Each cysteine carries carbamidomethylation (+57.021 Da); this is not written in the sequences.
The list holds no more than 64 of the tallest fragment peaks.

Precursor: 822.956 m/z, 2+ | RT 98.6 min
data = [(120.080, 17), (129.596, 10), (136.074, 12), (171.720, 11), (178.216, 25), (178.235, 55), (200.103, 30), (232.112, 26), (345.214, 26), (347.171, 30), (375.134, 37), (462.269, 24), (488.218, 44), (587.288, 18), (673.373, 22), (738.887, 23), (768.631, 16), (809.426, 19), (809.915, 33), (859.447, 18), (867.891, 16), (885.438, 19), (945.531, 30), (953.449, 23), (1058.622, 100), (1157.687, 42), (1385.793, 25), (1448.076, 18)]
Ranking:
1. CVDLVIQELISTVR - 0.90
Modifications: only the fixed ones | Chemical formula: C71H125N19O23S | Monoisotopic mass: 1643.8916 Da | Share of listed intensity explained: 45% | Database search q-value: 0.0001 | Protein: Dynamin-2 (Dnm2, P39054) | Location: 427-440 | Observed mass: 1643.897 Da | Order not shown by the fragments: C1-V2, Q7-I10, S11-R14
Annotated peaks:
y4	462.269
y8	945.531
y9	1058.622
y10	1157.687
y12	1385.793
b3	375.134
b4	488.218
b5	587.288
a2	232.112

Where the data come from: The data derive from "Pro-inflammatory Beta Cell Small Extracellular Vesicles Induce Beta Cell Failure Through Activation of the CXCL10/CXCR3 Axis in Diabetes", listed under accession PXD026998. Organism(s): Mus musculus. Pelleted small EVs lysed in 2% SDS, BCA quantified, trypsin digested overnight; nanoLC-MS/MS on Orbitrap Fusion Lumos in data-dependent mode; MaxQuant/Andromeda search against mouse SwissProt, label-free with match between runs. Conditions of this sample: strain: MIN6; material: small extracellular vesicles from beta cells; treatment: pro-inflammatory cytokines. Peptides were produced with trypsin as the protease. Measured on Orbitrap Fusion Lumos (HCD).